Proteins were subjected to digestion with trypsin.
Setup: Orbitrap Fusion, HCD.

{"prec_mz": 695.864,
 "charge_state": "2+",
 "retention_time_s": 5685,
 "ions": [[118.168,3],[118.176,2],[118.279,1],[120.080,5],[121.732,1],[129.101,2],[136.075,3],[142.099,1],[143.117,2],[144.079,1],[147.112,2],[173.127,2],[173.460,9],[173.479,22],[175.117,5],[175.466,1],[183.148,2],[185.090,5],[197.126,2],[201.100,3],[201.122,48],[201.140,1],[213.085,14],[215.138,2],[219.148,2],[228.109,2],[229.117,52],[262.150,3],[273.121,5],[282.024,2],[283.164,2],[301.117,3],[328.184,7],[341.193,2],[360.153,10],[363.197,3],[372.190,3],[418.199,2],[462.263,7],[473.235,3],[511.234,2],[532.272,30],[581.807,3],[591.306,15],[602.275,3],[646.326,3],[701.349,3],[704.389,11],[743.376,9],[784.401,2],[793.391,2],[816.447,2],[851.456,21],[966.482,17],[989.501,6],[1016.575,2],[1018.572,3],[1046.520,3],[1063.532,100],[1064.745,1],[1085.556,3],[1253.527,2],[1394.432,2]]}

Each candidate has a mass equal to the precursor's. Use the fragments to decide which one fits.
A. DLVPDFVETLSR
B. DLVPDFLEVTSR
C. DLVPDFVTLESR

Option B.

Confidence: 0.99
Interpreted peaks:
- 175.117: y1+
- 262.150: y2+
- 363.197: y3+
- 462.263: y4+
- 591.306: y5+
- 704.389: y6+
- 851.456: y7+
- 966.482: y8+
- 1063.532: y9+
- 532.272: y9++
- 581.807: y10++
- 229.117: b2+
- 328.184: b3+
- 201.122: a2+
- 185.090: internal-PD-CO
- 197.126: internal-VP
- 213.085: internal-PD
- 360.153: internal-PDF
- 473.235: internal-PDFL
- 602.275: internal-PDFLE
- 701.349: internal-PDFLEV
- 120.080: Imm-F